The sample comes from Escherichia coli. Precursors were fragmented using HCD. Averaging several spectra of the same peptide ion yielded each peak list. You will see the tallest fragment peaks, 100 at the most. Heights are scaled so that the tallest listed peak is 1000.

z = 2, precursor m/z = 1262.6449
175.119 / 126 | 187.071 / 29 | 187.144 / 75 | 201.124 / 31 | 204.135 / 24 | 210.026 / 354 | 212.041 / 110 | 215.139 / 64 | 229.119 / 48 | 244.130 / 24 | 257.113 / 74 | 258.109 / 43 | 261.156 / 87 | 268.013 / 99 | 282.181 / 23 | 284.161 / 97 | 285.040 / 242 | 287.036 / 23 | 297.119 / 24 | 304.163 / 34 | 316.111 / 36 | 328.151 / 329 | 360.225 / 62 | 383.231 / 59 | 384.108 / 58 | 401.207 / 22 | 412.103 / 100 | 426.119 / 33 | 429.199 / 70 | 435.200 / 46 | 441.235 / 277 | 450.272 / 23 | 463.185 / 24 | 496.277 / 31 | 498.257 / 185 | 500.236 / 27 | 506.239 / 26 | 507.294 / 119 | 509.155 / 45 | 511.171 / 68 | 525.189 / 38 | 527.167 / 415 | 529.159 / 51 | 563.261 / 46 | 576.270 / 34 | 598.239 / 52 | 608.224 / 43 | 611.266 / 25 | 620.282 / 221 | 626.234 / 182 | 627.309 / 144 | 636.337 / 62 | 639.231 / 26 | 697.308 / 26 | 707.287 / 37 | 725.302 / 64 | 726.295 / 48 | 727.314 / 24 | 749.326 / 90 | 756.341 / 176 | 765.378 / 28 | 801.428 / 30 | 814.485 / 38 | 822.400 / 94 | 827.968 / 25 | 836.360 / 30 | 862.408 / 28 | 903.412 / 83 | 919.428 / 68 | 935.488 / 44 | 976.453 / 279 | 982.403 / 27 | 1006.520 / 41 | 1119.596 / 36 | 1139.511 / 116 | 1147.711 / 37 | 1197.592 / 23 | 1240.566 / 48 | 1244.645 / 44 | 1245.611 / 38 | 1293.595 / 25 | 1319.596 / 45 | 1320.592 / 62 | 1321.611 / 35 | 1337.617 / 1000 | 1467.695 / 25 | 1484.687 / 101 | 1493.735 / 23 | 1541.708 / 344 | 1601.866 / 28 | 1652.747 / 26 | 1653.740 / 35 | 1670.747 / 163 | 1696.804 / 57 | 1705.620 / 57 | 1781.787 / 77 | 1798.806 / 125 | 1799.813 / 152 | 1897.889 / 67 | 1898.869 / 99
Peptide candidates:
* TLC(myr)VVQEGFPTYGGLEGGAMER (99%)
Mods: myristoylation on C3
Elemental formula: C114H182N26O34S2
Calculated monoisotopic mass: 2523.2753 Da
Explained intensity: 41%
Bond coverage: 19 of 21
Organism: Escherichia coli
Order not shown by the fragments: T1-L2, C3-V4
Explained peaks:
175.119 y1
187.144 a2
215.139 b2
304.163 y2
435.200 y3
506.239 y4
563.261 y5
620.282 y6
749.326 y7
862.408 y8
919.428 y9
976.453 y10
1139.511 y11
1240.566 y12
1319.596 y13-H2O
1320.592 y13-NH3
1321.611 y13-NH3 M+1
1337.617 y13
1484.687 y14
1541.708 y15
1652.747 y16-H2O
1653.740 y16-NH3
1670.747 y16
1781.787 y17-NH3
1798.806 y17
1799.813 y17 M+1
1897.889 y18
1898.869 y18 M+1